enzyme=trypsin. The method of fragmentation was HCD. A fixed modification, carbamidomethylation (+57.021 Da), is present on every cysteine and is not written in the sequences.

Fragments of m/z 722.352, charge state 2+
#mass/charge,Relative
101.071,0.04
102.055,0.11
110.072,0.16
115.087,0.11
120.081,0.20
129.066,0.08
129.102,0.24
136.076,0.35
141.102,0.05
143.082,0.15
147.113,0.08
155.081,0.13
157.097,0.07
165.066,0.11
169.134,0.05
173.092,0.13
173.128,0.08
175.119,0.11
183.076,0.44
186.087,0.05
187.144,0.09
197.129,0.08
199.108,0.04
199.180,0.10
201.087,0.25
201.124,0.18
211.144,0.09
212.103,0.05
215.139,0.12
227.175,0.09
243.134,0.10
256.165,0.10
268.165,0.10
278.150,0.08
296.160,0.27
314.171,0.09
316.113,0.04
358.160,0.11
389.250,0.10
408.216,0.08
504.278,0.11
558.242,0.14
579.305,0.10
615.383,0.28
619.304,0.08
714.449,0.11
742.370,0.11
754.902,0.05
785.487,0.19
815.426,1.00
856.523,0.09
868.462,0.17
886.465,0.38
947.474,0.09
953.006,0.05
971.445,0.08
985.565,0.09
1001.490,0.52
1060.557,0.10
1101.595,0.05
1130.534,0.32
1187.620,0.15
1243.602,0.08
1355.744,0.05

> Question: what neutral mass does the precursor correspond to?
Applying (m/z − 1.00728) × 2 yields 1442.689 Da.

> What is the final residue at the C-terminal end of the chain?
Arginine, R.

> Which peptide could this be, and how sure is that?
1. (+42.01)-ASLEDAPVDDLTR: 99%

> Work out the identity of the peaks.
815.426 -> y7 | 1001.490 -> y9 | 183.076 -> b2-H2O | 886.465 -> y8 | 1130.534 -> y10 | 296.160 -> b3-H2O | 201.087 -> b2 | 201.124 -> internal SL | 558.242 -> b5 | 173.092 -> a2 | 215.139 -> internal LT | 102.055 -> immonium E | 175.119 -> y1 | 504.278 -> y4 | 358.160 -> internal LED | 243.134 -> internal LE | 389.250 -> y3 | 268.165 -> internal APV | 187.144 -> internal LT-CO | 314.171 -> b3 | 197.129 -> internal PV | 619.304 -> y5 | 408.216 -> y7++ | 173.128 -> internal SL-CO | 169.134 -> internal PV-CO | 316.113 -> internal EDA

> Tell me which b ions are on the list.
b2, b3 and b5.

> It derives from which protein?
Zinc finger CCCH-type antiviral protein 1 (ZC3HAV1, Q7Z2W4), residues 283 to 295.

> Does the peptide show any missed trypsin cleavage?
No.